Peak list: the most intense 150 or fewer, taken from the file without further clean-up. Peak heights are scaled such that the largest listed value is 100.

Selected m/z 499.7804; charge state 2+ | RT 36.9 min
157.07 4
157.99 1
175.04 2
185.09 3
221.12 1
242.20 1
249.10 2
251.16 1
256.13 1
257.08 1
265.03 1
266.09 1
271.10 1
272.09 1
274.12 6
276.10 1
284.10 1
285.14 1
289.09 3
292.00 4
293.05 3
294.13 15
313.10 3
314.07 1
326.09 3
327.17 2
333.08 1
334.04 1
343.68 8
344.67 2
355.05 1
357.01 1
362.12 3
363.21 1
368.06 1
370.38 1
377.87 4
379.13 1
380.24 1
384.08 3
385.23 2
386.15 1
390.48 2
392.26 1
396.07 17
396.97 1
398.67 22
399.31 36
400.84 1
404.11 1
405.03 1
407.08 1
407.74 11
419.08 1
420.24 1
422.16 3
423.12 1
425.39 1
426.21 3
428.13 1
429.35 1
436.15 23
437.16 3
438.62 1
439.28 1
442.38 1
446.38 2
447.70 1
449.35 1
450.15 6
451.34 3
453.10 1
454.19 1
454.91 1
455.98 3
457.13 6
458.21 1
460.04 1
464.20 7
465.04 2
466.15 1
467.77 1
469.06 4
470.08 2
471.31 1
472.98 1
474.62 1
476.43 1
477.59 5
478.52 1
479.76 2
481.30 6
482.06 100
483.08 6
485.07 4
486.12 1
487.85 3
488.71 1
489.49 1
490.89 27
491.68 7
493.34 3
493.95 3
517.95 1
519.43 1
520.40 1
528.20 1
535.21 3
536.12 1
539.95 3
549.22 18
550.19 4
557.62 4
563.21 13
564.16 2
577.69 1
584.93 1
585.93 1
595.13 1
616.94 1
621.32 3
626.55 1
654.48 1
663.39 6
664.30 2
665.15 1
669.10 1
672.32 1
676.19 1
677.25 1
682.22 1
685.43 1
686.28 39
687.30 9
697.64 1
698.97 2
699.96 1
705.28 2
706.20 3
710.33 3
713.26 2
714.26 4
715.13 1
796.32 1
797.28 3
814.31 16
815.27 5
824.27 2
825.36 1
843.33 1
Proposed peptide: AIQHIFNR, 0.99
Modifications: none | Mass error: +0.5 ppm | Matched intensity: 33% | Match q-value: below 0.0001 | Protein match: 5-keto-4-deoxy-D-glucarate aldolase (garL, Q8XAE3) | Protein positions: 198-205 | Protein's organism: Escherichia coli | Precursor neutral mass: 997.546 Da
Fragment annotation:
175.04	y1
185.09	b2
289.09	y2
313.10	b3
343.68	y5^2+
407.74	y6^2+
422.16	a4
436.15	y3
437.16	y3 isotope
450.15	b4
490.89	precursor-18^2+
535.21	a5
549.22	y4
550.19	y4 isotope
563.21	b5
564.16	b5 isotope
686.28	y5
687.30	y5 isotope
710.33	b6
797.28	y6-17
814.31	y6
815.27	y6 isotope

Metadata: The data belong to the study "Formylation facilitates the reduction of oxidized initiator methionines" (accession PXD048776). This sample is of Escherichia coli origin. The sample: method: C18 nanoLC, Orbitrap Fusion Lumos, positive mode, DDA CID. Peptides were generated by digestion with trypsin. Dissociation method: CID. Fragment m/z values are accurate only to about 0.5.